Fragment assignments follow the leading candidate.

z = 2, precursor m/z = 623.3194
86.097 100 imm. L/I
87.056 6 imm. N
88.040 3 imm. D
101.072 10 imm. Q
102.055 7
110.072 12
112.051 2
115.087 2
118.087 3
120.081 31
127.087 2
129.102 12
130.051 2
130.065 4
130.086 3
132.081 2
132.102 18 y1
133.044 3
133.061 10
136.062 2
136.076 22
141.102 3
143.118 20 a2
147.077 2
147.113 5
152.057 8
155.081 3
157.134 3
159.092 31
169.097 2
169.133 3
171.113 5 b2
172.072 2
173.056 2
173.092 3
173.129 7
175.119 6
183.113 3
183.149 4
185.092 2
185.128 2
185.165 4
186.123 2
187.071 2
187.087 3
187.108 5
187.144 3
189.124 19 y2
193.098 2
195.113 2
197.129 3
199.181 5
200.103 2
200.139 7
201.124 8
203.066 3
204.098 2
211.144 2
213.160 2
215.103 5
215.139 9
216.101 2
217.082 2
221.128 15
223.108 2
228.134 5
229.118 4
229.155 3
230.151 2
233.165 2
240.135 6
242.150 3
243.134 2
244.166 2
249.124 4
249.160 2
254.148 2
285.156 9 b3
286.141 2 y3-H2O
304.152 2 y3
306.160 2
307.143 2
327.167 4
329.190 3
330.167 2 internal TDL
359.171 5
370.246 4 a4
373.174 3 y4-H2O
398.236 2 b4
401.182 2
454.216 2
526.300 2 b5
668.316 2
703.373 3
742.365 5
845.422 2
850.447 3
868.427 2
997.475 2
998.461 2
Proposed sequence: IGNLQTDLSDGL, probability 0.90
Elemental formula: C52H88N14O21; Theoretical neutral mass: 1244.6248 Da; Precursor error: -0.5 ppm; Matched intensity: 35%; Bond coverage: 7 of 11; Protein's organism: Mus musculus; Stretches of unproven order: I1-G2, T6-S9

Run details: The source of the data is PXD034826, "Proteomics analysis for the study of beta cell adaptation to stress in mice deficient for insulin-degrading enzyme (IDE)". The sample was obtained from Mus musculus. Conditions of this sample: strain: NOD; material: pancreatic islets. The peptides result from digestion with trypsin. Tandem mass spectra were obtained on timsTOF. These are deconvoluted peaks, so an ion of higher charge, the precursor included, can appear at its 1+ m/z.